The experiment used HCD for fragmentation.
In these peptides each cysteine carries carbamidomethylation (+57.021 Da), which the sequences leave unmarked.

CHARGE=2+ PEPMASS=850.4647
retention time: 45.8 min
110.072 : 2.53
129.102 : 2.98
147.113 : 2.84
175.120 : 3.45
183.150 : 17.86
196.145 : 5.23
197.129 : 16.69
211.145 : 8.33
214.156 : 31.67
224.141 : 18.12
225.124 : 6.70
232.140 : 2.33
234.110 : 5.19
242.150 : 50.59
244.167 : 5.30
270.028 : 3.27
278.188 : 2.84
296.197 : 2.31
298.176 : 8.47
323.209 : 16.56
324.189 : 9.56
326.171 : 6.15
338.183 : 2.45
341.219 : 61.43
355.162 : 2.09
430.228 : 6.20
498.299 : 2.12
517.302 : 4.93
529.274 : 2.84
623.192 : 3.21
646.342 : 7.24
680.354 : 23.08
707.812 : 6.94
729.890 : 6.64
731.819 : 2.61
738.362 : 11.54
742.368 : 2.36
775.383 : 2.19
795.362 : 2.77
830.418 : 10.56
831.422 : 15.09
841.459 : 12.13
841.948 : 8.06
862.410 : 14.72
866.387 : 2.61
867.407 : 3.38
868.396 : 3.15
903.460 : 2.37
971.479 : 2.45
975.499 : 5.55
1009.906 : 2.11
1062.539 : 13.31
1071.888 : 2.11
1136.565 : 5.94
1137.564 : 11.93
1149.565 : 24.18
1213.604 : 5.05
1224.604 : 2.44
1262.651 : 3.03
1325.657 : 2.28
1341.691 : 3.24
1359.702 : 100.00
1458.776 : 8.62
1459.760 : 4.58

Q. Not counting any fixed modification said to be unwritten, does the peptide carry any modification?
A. Modifications to report: none.

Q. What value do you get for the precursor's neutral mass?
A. 1698.915 Da; that is (m/z − 1.00728) times 2.

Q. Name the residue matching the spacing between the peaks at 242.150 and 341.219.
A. The match is valine (V): gap 99.069, residue mass 99.068.

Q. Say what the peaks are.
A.
147.113  y1 +K
517.302  y4 +QLE
646.342  y5 +E
775.383  y6 +E
862.410  y7 +S
975.499  y8 +L
1062.539  y9 +S
1149.565  y10 +S
1262.651  y11 +I
1359.702  y12 +P
680.354  y12^2
1458.776  y13 +V
729.890  y13^2
242.150  b2 +QL
341.219  b3 +V
129.102  y1-H2O
1341.691  y12-H2O
224.141  b2-H2O
225.124  b2-NH3
323.209  b3-H2O
324.189  b3-NH3
214.156  a2
841.459  precursor-H2O^2
841.948  precursor-NH3^2
183.150  internal PI-CO
197.129  internal VP
211.145  internal PI
298.176  internal PIS

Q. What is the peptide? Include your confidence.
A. QLVPISSLSEEQLEK - almost certain, 99%

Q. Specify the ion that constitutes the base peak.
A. The peak at m/z 1359.702 is assigned to y12, which represents the last 12 residues (PISSLSEEQLEK), charge 1+.

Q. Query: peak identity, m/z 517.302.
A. m/z 517.302 represents y4, namely the last 4 residues (QLEK), charge 1+.